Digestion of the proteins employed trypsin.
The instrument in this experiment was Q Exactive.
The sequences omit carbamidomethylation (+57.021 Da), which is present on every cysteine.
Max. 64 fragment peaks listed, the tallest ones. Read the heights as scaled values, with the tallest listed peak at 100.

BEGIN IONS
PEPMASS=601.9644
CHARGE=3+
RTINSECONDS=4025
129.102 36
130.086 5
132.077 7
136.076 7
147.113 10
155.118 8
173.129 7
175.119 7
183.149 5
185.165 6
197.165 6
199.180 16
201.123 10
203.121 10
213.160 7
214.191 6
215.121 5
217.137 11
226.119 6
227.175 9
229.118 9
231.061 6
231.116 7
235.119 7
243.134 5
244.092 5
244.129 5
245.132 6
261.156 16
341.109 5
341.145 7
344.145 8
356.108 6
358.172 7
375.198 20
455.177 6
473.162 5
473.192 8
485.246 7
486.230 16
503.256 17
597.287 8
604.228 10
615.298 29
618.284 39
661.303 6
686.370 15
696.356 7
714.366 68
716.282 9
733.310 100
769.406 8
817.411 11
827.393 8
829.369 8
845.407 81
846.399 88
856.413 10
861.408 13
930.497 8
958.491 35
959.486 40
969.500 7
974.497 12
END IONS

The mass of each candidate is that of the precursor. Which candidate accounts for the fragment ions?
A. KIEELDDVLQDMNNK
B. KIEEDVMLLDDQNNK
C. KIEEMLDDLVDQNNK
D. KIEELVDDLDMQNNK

B

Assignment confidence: very strong
Annotated peaks:
147.113  y_1
261.156  y_2
375.198  y_3
503.256  y_4
618.284  y_5
733.310  y_6
846.399  y_7
959.486  y_8
615.298  b_5
714.366  b_6
845.407  b_7
958.491  b_8
129.102  y_1-H2O
130.086  y_1-NH3
244.129  y_2-NH3
358.172  y_3-NH3
485.246  y_4-H2O
486.230  y_4-NH3
716.282  y_6-NH3
829.369  y_7-NH3
597.287  b_5-H2O
696.356  b_6-H2O
827.393  b_7-H2O
214.191  a_2
686.370  a_6
817.411  a_7
930.497  a_8
199.180  int LL-CO
201.123  int LD-CO
203.121  int VM-CO
217.137  int ML-CO
227.175  int LL
229.118  int LD
231.061  int DD
231.116  int VM
243.134  int IE
244.092  int DQ
245.132  int ML
344.145  int EDV
473.162  int DDQN